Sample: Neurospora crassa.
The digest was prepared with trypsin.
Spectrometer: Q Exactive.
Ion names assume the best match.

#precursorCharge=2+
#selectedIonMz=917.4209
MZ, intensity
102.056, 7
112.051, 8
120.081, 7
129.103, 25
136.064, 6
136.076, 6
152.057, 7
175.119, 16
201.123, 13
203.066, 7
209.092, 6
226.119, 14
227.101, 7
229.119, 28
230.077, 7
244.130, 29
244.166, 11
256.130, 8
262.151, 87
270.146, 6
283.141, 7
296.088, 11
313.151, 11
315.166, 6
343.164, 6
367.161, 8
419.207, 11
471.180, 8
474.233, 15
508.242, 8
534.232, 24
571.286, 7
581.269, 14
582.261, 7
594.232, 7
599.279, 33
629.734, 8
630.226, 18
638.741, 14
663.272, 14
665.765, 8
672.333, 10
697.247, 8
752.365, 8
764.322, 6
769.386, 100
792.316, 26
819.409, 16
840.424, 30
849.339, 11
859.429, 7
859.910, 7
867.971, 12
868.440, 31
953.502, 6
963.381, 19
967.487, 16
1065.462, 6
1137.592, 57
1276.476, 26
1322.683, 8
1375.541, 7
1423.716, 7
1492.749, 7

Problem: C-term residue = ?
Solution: That is arginine (R).

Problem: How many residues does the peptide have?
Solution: Length: 18 residues.

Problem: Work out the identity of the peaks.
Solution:
ion	m/z
y1 +R	175.119
y2 +S	262.151
y4 +PD	474.233
y6 +PT	672.333
y7 +P	769.386
y8 +A	840.424
y9 +I	953.502
y11 +PS	1137.592
y14 +GGA	1322.683
y15 +T	1423.716
b2 +KD	244.130
b11	1065.462
y7-NH3	752.365
y16-H3PO4	1492.749
b2-H2O	226.119
b2-NH3	227.101
b3-H3PO4	313.151
b7-H3PO4	599.279
b11-H3PO4	967.487
prec-H3PO4++	868.440
SI internal	201.123
DS internal	203.066
APS internal	256.130
GGAP internal	283.141
PPTPD internal	508.242

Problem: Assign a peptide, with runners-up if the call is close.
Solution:
#1 KDS[Phospho]TGGAPSIAPPTPDSR (prob. 95%)

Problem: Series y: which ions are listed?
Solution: y1, y2, y4, y6, y7, y8, y9, y11, y14 and y15.

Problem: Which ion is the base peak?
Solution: The ion y7 gives the peak at m/z 769.386; it corresponds to the last 7 residues (PPTPDSR), charge 1+.

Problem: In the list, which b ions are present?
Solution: b2 and b11.